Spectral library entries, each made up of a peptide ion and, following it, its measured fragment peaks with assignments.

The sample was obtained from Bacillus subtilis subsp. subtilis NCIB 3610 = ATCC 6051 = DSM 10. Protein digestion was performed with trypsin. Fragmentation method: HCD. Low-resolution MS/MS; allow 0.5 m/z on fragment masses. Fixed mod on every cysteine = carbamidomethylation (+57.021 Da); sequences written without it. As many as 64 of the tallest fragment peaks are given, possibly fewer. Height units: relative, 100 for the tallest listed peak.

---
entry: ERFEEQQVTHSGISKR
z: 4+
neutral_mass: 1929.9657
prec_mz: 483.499
mz: [201.13,235.21,239.08,240.15,241.13,242.20,254.22,258.95,260.14,267.19,268.16,269.20,286.06,300.25,314.20,325.98,334.23,355.21,371.27,383.85,385.21,387.42,390.62,392.97,396.92,402.82,412.16,415.20,416.24,426.31,434.46,440.15,443.55,450.99,456.26,461.82,466.04,467.16,470.62,471.74,474.55,475.27,477.74,492.95,521.47,544.22,548.41,557.01,560.23,562.13,563.10,566.56,604.03,612.35,647.30,648.28,650.31,664.70,667.26,668.42,673.43,682.09,691.23,784.28]
intensity: [13,18,17,16,13,17,12,11,39,14,16,11,14,12,14,18,60,12,17,22,30,11,27,41,12,23,14,19,12,35,27,14,44,13,14,11,57,14,11,60,17,21,54,52,11,14,54,19,18,32,14,23,25,20,44,15,12,100,32,14,62,15,32,13]
ion: [null,null,null,null,null,null,null,null,null,null,null,null,"b2",null,null,null,null,null,null,null,null,null,null,null,null,null,null,null,null,null,null,null,"y8 2+",null,null,null,null,null,null,null,null,null,null,"y9 2+",null,null,null,"y10 2+","y5","b4","b4 isotope",null,null,null,"y6","y6 isotope",null,null,null,null,null,null,"b5","y7"]
Assignment confidence: near certain

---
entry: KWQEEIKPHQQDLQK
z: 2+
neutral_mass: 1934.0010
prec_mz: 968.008
mz: [235.23,240.09,242.07,257.05,258.11,270.24,275.15,296.13,298.16,315.11,363.14,387.09,388.19,425.20,426.27,443.20,444.17,491.25,500.17,503.25,572.12,573.21,606.10,631.26,673.29,684.13,686.21,701.11,702.26,719.28,734.28,741.26,742.17,759.26,774.76,786.33,797.20,798.28,802.32,811.12,814.34,815.27,822.32,831.08,839.44,847.24,848.24,895.06,895.76,896.43,904.14,904.92,942.34,943.38,950.43,951.32,959.53,975.36,976.35,993.47,994.54,1121.69,1122.81,1176.55]
intensity: [10,7,8,8,20,6,14,7,26,19,6,12,23,7,10,13,13,8,7,13,8,16,13,16,6,7,8,19,7,9,8,9,12,12,11,11,7,7,12,12,34,12,10,9,7,15,7,24,8,18,54,8,19,14,11,19,28,8,11,100,21,28,8,11]
ion: [null,null,null,"y2-H2O","y2-NH3",null,"y2",null,"b2-NH3","b2",null,null,"y3","b3-H2O",null,"b3",null,null,null,"y4","b4",null,null,"y5","a5","b5-NH3",null,null,null,null,null,null,null,"y6",null,"a6","b6-NH3",null,null,"y13 2+","b6","b6 isotope",null,null,null,null,null,"b14 2+ or y14-H2O 2+",null,"y7","y14 2+",null,"b7","b7 isotope",null,null,null,"y8-H2O",null,"y8","y8 isotope","y9","y9 isotope","b9"]
Assignment confidence: near certain

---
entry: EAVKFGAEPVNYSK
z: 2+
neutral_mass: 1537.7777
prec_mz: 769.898
mz: [201.05,203.11,213.01,228.16,231.12,234.11,248.16,250.00,258.04,278.16,282.03,300.19,311.22,330.07,340.17,376.30,385.18,388.72,397.20,398.24,405.11,410.15,411.15,412.15,424.42,425.97,446.24,458.17,474.12,494.28,511.27,523.64,524.58,525.21,529.01,533.18,557.12,558.12,560.80,568.20,575.24,610.12,620.56,632.27,638.31,661.92,689.15,690.20,707.31,708.26,715.17,731.36,752.16,753.12,761.04,782.85,814.11,832.34,836.27,843.52,964.30,965.28,1111.43,1112.43]
intensity: [88,14,28,66,56,58,14,18,22,19,17,20,57,20,14,13,13,15,41,15,31,20,19,21,13,13,12,12,16,17,73,14,17,13,14,27,45,26,15,16,45,16,61,20,13,14,20,18,93,29,14,14,26,12,31,13,24,18,27,13,98,32,100,28]
ion: ["b2",null,null,null,null,"y2",null,null,null,null,"b3-H2O","b3",null,null,null,null,null,null,"y3","y3 isotope",null,"b4-H2O",null,null,null,null,null,null,null,null,"y4",null,null,null,null,null,null,null,null,null,"b5",null,"y11 2+","b6",null,null,null,null,"y6","y6 isotope",null,null,null,null,"precursor-H2O 2+",null,null,"b8","y7",null,"y9","y9 isotope","y10","y10 isotope"]
Assignment confidence: near certain

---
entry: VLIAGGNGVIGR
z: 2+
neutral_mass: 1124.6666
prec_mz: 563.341
mz: [201.18,203.18,213.21,214.18,227.13,231.10,232.16,242.07,268.18,271.72,275.22,281.18,284.24,298.28,315.25,326.24,327.27,328.18,340.15,341.24,345.19,346.17,355.22,369.30,396.23,397.27,398.20,400.75,411.17,429.12,444.25,445.25,447.11,457.37,486.42,501.25,524.26,542.24,543.17,551.85,569.20,615.28,629.30,664.85,672.35,682.22,683.31,712.25,715.40,729.31,730.33,742.36,753.28,766.12,782.18,783.27,800.37,801.44,829.57,900.64,913.42,914.52,971.63,1026.56]
intensity: [4,4,65,6,5,3,8,6,3,4,3,5,4,4,3,18,5,3,4,4,8,6,3,3,5,5,3,3,4,3,3,3,5,12,4,8,3,19,3,6,4,6,17,6,13,5,3,3,3,77,20,6,5,4,3,4,100,25,15,15,48,19,11,3]
ion: [null,null,"b2",null,null,null,"y2",null,null,null,null,null,null,"a3",null,"b3",null,null,null,null,"y3",null,null,"a4",null,"b4",null,null,null,null,"y4",null,null,"y10 2+",null,"y5",null,null,null,null,null,"y6",null,null,"y7",null,null,null,null,"y8","y8 isotope",null,null,null,null,null,"y9","y9 isotope",null,null,"y10","y10 isotope",null,"y11"]
Assignment confidence: near certain

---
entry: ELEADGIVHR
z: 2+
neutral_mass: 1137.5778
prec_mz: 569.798
mz: [203.15,204.16,205.12,213.16,214.12,215.14,225.15,226.18,231.13,232.08,233.12,243.05,249.11,266.10,270.07,271.11,288.10,289.11,290.13,294.28,295.20,312.16,326.19,343.14,354.12,357.26,358.25,359.19,360.10,361.20,381.11,382.14,411.22,438.23,439.26,440.22,539.11,540.18,552.08,560.85,581.24,582.19,619.17,620.11,636.23,637.24,638.25,639.19,696.24,734.24,735.46,750.25,751.19,752.24,753.23,767.35,851.44,873.33,896.57,906.32,907.32,908.41,909.62,1037.46]
intensity: [89,31,9,7,6,27,10,6,63,26,9,11,8,6,9,9,55,26,9,11,8,11,6,7,9,24,7,20,13,8,6,7,17,15,19,15,9,10,12,21,25,9,7,7,34,65,54,8,17,9,7,17,39,46,8,19,9,7,24,11,38,100,14,6]
ion: [null,null,null,null,null,"a2","b2-H2O",null,null,null,null,"b2",null,null,null,null,null,null,null,null,null,"y2",null,null,"b3-H2O",null,null,null,null,null,null,null,"y3",null,null,null,null,"b5-H2O",null,"precursor-H2O 2+","y5","y5 isotope",null,null,null,null,null,null,"y6",null,null,"y7-NH3",null,null,null,"y7",null,null,"y8",null,null,null,null,null]
Assignment confidence: near certain

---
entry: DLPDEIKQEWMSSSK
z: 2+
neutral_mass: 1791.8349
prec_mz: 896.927
mz: [201.07,202.01,213.16,215.21,229.17,230.15,234.00,242.12,259.03,260.00,283.95,314.22,317.09,321.25,328.23,342.07,343.17,353.26,408.18,423.29,427.12,432.14,441.22,442.50,455.09,456.07,457.22,472.06,481.35,483.24,500.21,516.95,520.05,539.19,540.18,542.10,555.40,568.23,570.08,593.13,599.17,614.43,638.63,683.03,726.04,733.38,783.04,783.69,784.41,789.34,839.99,853.79,869.60,879.40,880.27,961.40,964.58,982.20,983.41,1064.27,1110.36,1111.42,1112.18,1152.55]
intensity: [42,18,48,28,16,15,29,18,25,19,14,16,31,15,19,100,24,44,35,18,23,14,17,17,28,20,14,17,19,20,14,20,15,26,17,20,15,15,26,15,18,15,24,15,21,15,40,56,17,17,30,14,17,30,23,21,22,16,23,19,18,17,16,15]
ion: ["a2",null,null,null,"b2",null,"y2",null,null,null,null,null,null,"y3",null,null,null,null,"y4",null,null,null,"b4",null,null,null,null,null,null,null,null,null,null,"y5",null,"a5",null,null,"b5",null,null,null,null,null,null,null,"y13 2+",null,null,null,null,null,null,null,null,null,null,"y8",null,null,"y9",null,null,null]
Assignment confidence: near certain